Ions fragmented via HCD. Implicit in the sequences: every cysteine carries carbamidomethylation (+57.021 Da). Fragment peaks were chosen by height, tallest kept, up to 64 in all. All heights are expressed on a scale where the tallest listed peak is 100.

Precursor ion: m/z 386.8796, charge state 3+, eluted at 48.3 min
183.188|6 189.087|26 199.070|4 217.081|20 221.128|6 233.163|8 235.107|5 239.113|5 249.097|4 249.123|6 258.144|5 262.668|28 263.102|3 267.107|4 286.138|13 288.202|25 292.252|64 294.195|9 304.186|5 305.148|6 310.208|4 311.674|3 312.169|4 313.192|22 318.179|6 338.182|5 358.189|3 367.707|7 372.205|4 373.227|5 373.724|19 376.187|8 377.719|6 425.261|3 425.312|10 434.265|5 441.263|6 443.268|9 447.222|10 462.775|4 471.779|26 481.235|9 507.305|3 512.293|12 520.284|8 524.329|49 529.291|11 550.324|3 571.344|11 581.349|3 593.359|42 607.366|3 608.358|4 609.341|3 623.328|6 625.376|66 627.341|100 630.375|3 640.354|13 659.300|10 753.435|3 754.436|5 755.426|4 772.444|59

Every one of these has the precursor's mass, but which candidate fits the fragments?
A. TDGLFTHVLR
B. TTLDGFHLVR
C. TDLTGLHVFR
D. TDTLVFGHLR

A (TDGLFTHVLR).

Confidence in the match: 99%
Peak identities:
| m/z | ion |
|---|---|
| 625.376 | y(5)+ |
| 772.444 | y(6)+ |
| 524.329 | y(4)+ |
| 262.668 | y(4)++ |
| 471.779 | y(8)++ |
| 189.087 | a(2)+ |
| 288.202 | y(2)+ |
| 313.192 | y(5)++ |
| 217.081 | b(2)+ |
| 286.138 | internal-DGL |
| 529.291 | y(9)++ |
| 443.268 | y(7)++ |
| 520.284 | y(9)-H2O++ |
| 249.123 | internal-FT |
| 318.179 | internal-GLF |
| 377.719 | y(6)-H2O++ |
| 221.128 | internal-FT-CO |
| 239.113 | internal-TH |
| 754.436 | y(6)-H2O+ |
| 338.182 | internal-THV |
| 304.186 | y(5)-H2O++ |
| 434.265 | y(7)-H2O++ |
| 462.775 | y(8)-H2O++ |
| 199.070 | b(2)-H2O+ |
| 607.366 | y(5)-H2O+ |
| 507.305 | y(4)-NH3+ |